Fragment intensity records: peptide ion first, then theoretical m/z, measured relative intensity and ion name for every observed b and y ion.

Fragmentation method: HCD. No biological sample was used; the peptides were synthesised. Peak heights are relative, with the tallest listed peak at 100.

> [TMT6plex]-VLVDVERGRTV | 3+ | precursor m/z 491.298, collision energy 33
118.086 ... 1% [y1]
219.134 ... 2% [y2]
294.682 ... 7% [y5^2+]
329.239 ... 7% [b1]
359.204 ... 20% [y6^2+]
408.738 ... 100% [y7^2+]
432.257 ... 6% [y4]
442.323 ... 16% [b2]
466.251 ... 2% [y8^2+]
515.786 ... 1% [y9^2+]
520.819 ... 3% [b7^2+]
541.391 ... 7% [b3]
572.328 ... 8% [y10^2+]
656.418 ... 57% [b4]
755.486 ... 3% [b5]
884.529 ... 2% [b6]

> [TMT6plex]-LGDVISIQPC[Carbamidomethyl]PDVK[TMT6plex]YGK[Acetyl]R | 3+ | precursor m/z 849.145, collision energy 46
175.119 ... 12% [y1]
343.254 ... 11% [b1]
345.224 ... 1% [y2]
400.276 ... 6% [b2]
402.246 ... 4% [y3]
511.321 ... 6% [y6^2+]
515.303 ... 100% [b3]
565.309 ... 4% [y4]
614.371 ... 43% [b4]
617.361 ... 1% [y8^2+]
727.455 ... 18% [b5]
814.487 ... 14% [b6]
922.567 ... 1% [y5]
927.571 ... 1% [b7]
1021.636 ... 8% [y6]
1233.715 ... 3% [y8]
1490.799 ... 2% [y10]

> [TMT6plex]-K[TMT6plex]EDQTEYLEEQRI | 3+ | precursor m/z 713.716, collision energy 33
294.218 ... 2% [b1^2+]
358.739 ... 5% [b2^2+]
416.262 ... 100% [y3]
480.282 ... 8% [b4^2+]
530.806 ... 8% [b5^2+]
545.304 ... 8% [y4]
595.327 ... 26% [b6^2+]
674.347 ... 8% [y5]
676.859 ... 23% [b7^2+]
733.401 ... 15% [b8^2+]
787.431 ... 5% [y6]
797.922 ... 15% [b9^2+]
831.498 ... 2% [b3]
862.443 ... 11% [b10^2+]
926.472 ... 3% [b11^2+]
950.494 ... 6% [y7]
1079.537 ... 3% [y8]
1180.584 ... 3% [y9]
1308.643 ... 8% [y10]

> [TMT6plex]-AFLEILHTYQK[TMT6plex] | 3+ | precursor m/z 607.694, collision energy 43
301.207 ... 13% [b1]
376.276 ... 31% [y1]
448.276 ... 22% [b2]
453.256 ... 2% [y5^2+]
504.334 ... 20% [y2]
527.318 ... 2% [b7^2+]
561.360 ... 24% [b3]
577.842 ... 2% [b8^2+]
667.398 ... 27% [y3]
690.402 ... 100% [b4]
768.445 ... 26% [y4]
803.486 ... 41% [b5]
905.504 ... 6% [y5]
916.570 ... 17% [b6]
1018.588 ... 1% [y6]

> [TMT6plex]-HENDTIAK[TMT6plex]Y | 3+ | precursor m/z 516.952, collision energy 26
182.081 ... 9% [y1]
305.661 ... 6% [b3^2+]
362.234 ... 2% [y4^2+]
363.174 ... 38% [b4^2+]
367.229 ... 5% [b1]
413.698 ... 55% [b5^2+]
470.240 ... 9% [b6^2+]
496.272 ... 5% [b2]
505.759 ... 6% [b7^2+]
539.339 ... 37% [y2]
610.376 ... 100% [y3]
684.388 ... 7% [b8^2+]
723.460 ... 24% [y4]
725.342 ... 12% [b4]
824.508 ... 5% [y5]
826.389 ... 36% [b5]

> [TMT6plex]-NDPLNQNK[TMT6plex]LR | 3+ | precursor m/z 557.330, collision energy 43
175.119 ... 29% [y1]
288.203 ... 4% [y2]
344.213 ... 17% [b1]
380.256 ... 1% [y4^2+]
444.285 ... 3% [y5^2+]
459.240 ... 100% [b2]
501.306 ... 4% [y6^2+]
556.293 ... 18% [b3]
557.848 ... 2% [y7^2+]
606.375 ... 65% [y8^2+]
663.888 ... 3% [y9^2+]
669.377 ... 10% [b4]
691.893 ... 2% [b8^2+]
759.504 ... 3% [y4]
783.420 ... 5% [b5]
887.562 ... 2% [y5]
911.478 ... 1% [b6]
1001.605 ... 4% [y6]
1025.521 ... 2% [b7]
1114.689 ... 1% [y7]
1211.742 ... 1% [y8]

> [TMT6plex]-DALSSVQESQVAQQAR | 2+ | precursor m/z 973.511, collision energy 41
175.119 ... 36% [y1]
246.156 ... 8% [y2]
345.197 ... 100% [b1]
374.215 ... 9% [y3]
416.234 ... 75% [b2]
502.273 ... 7% [y4]
529.318 ... 43% [b3]
573.310 ... 15% [y5]
616.350 ... 31% [b4]
672.379 ... 8% [y6]
703.382 ... 38% [b5]
800.437 ... 5% [y7]
802.451 ... 21% [b6]
887.469 ... 20% [y8]
930.509 ... 14% [b7]
1016.512 ... 7% [y9]
1059.552 ... 8% [b8]
1144.571 ... 9% [y10]
1146.584 ... 5% [b9]
1243.639 ... 5% [y11]
1274.643 ... 4% [b10]
1330.671 ... 6% [y12]
1373.711 ... 1% [b11]
1417.703 ... 11% [y13]
1530.787 ... 4% [y14]
1601.824 ... 8% [y15]
1771.902 ... 1% [b15]

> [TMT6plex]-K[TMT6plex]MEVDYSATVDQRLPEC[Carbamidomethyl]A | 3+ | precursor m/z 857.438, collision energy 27
250.086 ... 10% [y2]
424.259 ... 16% [b3^2+]
473.793 ... 7% [b4^2+]
476.181 ... 22% [y4]
531.307 ... 76% [b5^2+]
589.265 ... 4% [y5]
612.839 ... 17% [b6^2+]
656.355 ... 21% [b7^2+]
691.873 ... 21% [b8^2+]
742.397 ... 23% [b9^2+]
745.366 ... 4% [y6]
791.931 ... 12% [b10^2+]
849.445 ... 100% [b11^2+]
873.425 ... 47% [y7]
913.474 ... 4% [b12^2+]
988.452 ... 16% [y8]
991.524 ... 8% [b13^2+]
1048.067 ... 19% [b14^2+]
1087.520 ... 7% [y9]
1161.114 ... 6% [b16^2+]
1188.568 ... 12% [y10]
1259.605 ... 5% [y11]
1509.700 ... 7% [y13]